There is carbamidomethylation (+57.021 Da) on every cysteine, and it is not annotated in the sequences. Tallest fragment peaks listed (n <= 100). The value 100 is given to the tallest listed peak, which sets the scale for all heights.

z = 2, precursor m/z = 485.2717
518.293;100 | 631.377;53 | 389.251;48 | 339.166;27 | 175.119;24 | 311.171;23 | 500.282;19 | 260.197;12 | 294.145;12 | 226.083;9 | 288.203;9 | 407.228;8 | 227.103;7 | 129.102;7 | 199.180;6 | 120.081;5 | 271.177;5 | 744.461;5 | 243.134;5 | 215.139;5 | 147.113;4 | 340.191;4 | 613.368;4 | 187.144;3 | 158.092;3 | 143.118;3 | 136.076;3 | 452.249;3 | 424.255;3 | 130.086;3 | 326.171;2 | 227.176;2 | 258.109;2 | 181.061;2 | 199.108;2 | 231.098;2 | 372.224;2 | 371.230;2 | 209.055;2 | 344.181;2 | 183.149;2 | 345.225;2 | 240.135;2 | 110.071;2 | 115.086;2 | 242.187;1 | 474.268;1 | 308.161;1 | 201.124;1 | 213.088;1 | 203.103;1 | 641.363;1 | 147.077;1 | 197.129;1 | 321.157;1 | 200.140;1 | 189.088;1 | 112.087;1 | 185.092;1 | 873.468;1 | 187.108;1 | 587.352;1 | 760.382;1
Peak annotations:
175.119 → y1 +R
288.203 → y2 +I
389.251 → y3 +T
518.293 → y4 +E
631.377 → y5 +L
744.461 → y6 +L
226.083 → b2 +[Gln->pyro-Glu]-QN
339.166 → b3 +L
452.249 → b4 +L
158.092 → y1-NH3
271.177 → y2-NH3
372.224 → y3-NH3
500.282 → y4-H2O
613.368 → y5-H2O
209.055 → b2-NH3
321.157 → b3-H2O
311.171 → a3
424.255 → a4
187.144 → internal TI-CO
197.129 → internal TI-H2O
199.180 → internal LL-CO
203.103 → internal ET-CO
213.088 → internal ET-H2O
215.139 → internal TI
227.176 → internal LL
231.098 → internal ET
243.134 → internal LE
326.171 → internal LET-H2O
344.181 → internal LET
112.087 → imm R-NH3
Possible sequences:
  [Gln->pyro-Glu]-QNLLETIR (99%)
Modifications: cyclisation to pyroglutamate on the N-terminus
Monoisotopic mass: 968.5291 Da
Mass error: -0.3 ppm
Share of listed intensity explained: 79%
Bonds covered: 6 of 7
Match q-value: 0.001

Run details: Proteins were subjected to digestion with trypsin. The instrument was Orbitrap Exploris 480, and the fragmentation method was HCD.